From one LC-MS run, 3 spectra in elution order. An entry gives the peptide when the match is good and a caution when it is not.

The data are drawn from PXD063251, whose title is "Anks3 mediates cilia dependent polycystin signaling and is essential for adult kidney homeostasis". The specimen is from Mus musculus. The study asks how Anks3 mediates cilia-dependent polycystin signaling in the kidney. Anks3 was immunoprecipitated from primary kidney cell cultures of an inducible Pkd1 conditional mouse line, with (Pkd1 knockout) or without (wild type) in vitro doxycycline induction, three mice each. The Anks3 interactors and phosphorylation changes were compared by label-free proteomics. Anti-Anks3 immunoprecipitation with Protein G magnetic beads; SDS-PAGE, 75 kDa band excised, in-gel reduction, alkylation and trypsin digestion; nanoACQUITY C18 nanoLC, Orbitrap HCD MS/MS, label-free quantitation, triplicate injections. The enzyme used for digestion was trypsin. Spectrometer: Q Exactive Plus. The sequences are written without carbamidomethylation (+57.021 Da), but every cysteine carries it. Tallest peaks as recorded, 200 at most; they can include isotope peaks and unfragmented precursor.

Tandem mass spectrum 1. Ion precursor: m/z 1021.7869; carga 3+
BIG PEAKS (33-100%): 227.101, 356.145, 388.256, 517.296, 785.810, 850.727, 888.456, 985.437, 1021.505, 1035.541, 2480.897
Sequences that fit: {"ILQDCPEEPEAMNDEEQFEEIEAIGK": 0.60}
Interpreted peaks: 227.101 = internal PE, 356.145 = internal PEE, 388.256 = y_4, 517.296 = y_5, 888.456 = y_8, 985.437 = b_8, 1035.541 = y_9

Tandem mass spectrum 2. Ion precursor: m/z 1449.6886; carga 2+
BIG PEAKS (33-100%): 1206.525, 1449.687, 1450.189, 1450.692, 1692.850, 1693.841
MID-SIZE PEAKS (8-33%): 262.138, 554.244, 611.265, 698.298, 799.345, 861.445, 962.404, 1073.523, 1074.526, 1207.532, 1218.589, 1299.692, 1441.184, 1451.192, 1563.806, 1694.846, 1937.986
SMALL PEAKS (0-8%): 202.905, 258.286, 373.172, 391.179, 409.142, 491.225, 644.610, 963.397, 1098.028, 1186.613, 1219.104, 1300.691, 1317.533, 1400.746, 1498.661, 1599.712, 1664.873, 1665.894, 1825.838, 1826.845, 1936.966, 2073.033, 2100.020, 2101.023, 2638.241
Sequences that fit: {"AIYDIERPDLITYEPFYTSGYEDK": 0.99}
Calculated monoisotopic mass: 2897.3647 Da | Error: -0.7 ppm | Source protein: Actin-binding LIM protein 1 (Ablim1, Q8K4G5) | Protein positions: 438-461 | Species: Mus musculus
Interpreted peaks: 262.138 = y_2, 373.172 = y_3-H2O, 391.179 = y_3, 554.244 = y_4, 611.265 = y_5, 698.298 = y_6, 799.345 = y_7, 861.445 = b_7, 962.404 = y_8, 1073.523 = b_9, 1074.526 = b_9 isotope, 1186.613 = b_10, 1206.525 = y_10, 1207.532 = y_10 isotope, 1218.589 = y_20++, 1299.692 = b_11, 1300.691 = b_11 isotope, 1400.746 = b_12, 1441.184 = parent-NH3++, 1449.687 = parent++, 1450.189 = parent++ isotope, 1450.692 = parent++ 2nd isotope, 1451.192 = parent++ 3rd isotope, 1498.661 = y_12, 1563.806 = b_13, 1599.712 = y_13, 1692.850 = b_14, 1693.841 = b_14 isotope, 1694.846 = b_14 2nd isotope, 1825.838 = y_15, 1826.845 = y_15 isotope, 1936.966 = b_16, 2100.020 = b_17, 2101.023 = b_17 isotope

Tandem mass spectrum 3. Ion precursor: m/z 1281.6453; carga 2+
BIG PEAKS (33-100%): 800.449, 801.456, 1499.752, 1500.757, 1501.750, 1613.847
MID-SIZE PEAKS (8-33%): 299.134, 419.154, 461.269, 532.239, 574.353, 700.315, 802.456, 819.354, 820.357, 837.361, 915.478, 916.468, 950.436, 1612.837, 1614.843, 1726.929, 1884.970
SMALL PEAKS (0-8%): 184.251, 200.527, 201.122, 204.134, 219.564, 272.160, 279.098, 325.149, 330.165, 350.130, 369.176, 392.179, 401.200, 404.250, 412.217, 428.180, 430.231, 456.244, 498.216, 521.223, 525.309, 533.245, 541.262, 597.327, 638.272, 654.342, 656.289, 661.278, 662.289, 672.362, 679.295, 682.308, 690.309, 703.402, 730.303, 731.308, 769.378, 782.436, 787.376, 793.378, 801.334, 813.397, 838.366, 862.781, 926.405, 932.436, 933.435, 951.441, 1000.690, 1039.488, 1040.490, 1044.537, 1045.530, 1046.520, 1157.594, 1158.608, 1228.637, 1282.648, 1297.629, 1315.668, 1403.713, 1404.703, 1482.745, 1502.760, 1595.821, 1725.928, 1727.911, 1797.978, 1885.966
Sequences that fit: {"YDLESASAILPSSALEDPELGSLGK": 0.99}
Calculated monoisotopic mass: 2561.2748 Da | Error: +0.5 ppm | Source protein: Rab11 family-interacting protein 5 (Rab11fip5, Q8R361) | Protein positions: 203-227 | Species: Mus musculus
Interpreted peaks: 201.122 = internal SL, 204.134 = y_2, 272.160 = internal SAI, 279.098 = b_2, 330.165 = internal LES, 392.179 = b_3, 401.200 = internal LESA, 404.250 = y_4, 456.244 = internal PSSAL, 461.269 = y_5, 521.223 = b_4, 574.353 = y_6, 597.327 = internal PELGSL, 661.278 = b_6-H2O, 679.295 = b_6, 703.402 = y_7, 782.436 = y_8-H2O, 800.449 = y_8, 801.456 = y_8 isotope, 802.456 = y_8 2nd isotope, 819.354 = b_8-H2O, 820.357 = b_8-H2O isotope, 837.361 = b_8, 838.366 = b_8 isotope, 915.478 = y_9, 932.436 = b_9-H2O, 933.435 = b_9-H2O isotope, 950.436 = b_9, 951.441 = b_9 isotope, 1157.594 = y_11, 1228.637 = y_12, 1315.668 = y_13, 1482.745 = y_15-NH3, 1499.752 = y_15, 1500.757 = b_15-H2O, 1501.750 = b_15-H2O isotope, 1502.760 = b_15-H2O 2nd isotope, 1595.821 = y_16-NH3, 1612.837 = y_16, 1613.847 = y_16 isotope, 1614.843 = y_16 2nd isotope, 1725.928 = y_17